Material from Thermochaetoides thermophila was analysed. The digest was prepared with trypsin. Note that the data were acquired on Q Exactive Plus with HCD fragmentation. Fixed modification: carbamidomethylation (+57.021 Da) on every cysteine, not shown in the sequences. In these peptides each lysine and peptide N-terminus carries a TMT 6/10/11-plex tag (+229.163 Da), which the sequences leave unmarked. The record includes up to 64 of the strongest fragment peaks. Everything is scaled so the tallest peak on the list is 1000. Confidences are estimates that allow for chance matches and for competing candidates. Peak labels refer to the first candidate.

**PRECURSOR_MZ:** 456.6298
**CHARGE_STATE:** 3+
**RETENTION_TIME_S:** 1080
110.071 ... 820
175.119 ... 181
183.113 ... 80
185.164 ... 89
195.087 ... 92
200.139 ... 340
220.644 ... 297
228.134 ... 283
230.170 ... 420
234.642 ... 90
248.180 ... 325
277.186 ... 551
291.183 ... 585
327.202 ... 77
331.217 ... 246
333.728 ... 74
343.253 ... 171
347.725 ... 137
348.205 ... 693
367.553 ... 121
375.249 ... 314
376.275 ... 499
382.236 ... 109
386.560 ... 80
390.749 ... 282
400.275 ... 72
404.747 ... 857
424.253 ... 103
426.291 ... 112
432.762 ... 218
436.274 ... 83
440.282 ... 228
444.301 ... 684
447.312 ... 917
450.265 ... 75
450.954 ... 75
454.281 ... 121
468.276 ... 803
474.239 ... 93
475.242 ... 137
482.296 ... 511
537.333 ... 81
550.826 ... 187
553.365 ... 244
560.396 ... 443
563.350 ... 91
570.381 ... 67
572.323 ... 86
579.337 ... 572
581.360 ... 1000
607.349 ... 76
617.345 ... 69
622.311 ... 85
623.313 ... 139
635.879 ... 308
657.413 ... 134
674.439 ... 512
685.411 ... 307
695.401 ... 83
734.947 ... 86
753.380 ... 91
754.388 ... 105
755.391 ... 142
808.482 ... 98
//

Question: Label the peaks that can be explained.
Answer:
y1	376.28
y2	447.31
y3	560.40
y4	674.44
b1	343.25
b2	444.30
b3	581.36
b3(2+)	291.18
b4(2+)	347.73
b5	808.48
b5(2+)	404.75
y4-17	657.41
y6-17(2+)	454.28
b2-18	426.29
b3-18	563.35
a3	553.37
p-17(3+)	450.95
int LN-28	200.14
int LN	228.13
imm H	110.07
tag ion	230.17

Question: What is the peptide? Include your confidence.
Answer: ITHLNLAK - very strong, 99%

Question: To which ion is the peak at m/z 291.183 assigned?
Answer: m/z 291.183 = b3(2+); the first 3 residues (ITH), charge 2+.

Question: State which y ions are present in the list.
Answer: y1, y2, y3 and y4.

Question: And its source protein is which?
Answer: F-box domain-containing protein (CTHT_0006740, G0RYH8, Chaetomium thermophilum), residues 441 to 448.

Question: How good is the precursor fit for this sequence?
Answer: The expected m/z is 456.6307, making the error -1.9 ppm.